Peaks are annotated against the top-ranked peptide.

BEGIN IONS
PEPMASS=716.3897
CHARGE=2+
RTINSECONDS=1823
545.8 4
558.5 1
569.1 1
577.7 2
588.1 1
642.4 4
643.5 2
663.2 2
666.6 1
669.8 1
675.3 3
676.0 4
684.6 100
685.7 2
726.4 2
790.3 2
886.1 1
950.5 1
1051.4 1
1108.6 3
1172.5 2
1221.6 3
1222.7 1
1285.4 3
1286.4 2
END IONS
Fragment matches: 790.3 [y7], 642.4 [b5], 1172.5 [b10], 1285.4 [b11], 675.3 [y6-H2O], 643.5 [b5 isotope], 1286.4 [b11 isotope]
Candidates, best first:
1) (cam)-ISVREPM(ox)QTGIK (0.35)

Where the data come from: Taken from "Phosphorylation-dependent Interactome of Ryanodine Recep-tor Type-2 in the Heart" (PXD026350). Taxonomy: Mus musculus. The protease here was trypsin. The fragmentation method was CID, and the measurements were made on LTQ Orbitrap Discovery. Expect fragment mass errors of up to 0.5 m/z.